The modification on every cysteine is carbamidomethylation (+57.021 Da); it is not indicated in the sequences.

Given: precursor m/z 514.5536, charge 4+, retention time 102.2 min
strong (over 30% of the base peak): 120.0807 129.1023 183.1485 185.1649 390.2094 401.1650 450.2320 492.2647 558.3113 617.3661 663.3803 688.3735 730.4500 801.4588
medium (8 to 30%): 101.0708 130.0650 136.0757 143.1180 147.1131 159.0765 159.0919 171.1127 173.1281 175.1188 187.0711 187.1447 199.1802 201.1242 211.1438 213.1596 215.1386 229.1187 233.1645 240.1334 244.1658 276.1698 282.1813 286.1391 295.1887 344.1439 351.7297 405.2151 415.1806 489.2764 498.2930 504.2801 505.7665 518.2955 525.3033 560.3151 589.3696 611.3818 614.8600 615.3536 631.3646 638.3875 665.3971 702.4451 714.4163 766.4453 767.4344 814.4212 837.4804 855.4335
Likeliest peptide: FKEVILPLADKLGAAVGASR (99%)
Molecular formula: C94H159N25O26
Mass error: -1.7 ppm
Explained intensity: 58%
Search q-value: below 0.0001
Neutral mass: 2054.185 Da
Residues the ladder does not order: F1-K2, A9-K11, G13-A14, G17-S19
Annotation:
390.21,y4
617.37,b5
663.38,y14^2
688.37,y8
730.45,b6
120.08,immonium F
801.46,y9
183.15,LP-28 internal
185.16,VI-28 internal
558.31,y12^2
211.14,LP internal
489.28,y5
504.28,b4
614.86,y13^2
175.12,y1
525.30,PLADK internal
229.12,EV internal
213.16,VI internal
143.12,LG-28 internal
560.32,y6
589.37,a5
171.11,LG internal
638.39,PLADKL internal
201.12,EV-28 internal
405.22,b3
159.08,AS internal
276.17,b2
282.18,PLA internal
187.07,AD internal

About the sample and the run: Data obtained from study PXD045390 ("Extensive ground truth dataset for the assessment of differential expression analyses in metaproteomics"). The proteins underwent trypsin digestion. The measurements used Orbitrap Exploris 480 as the mass spectrometer and HCD for fragmentation.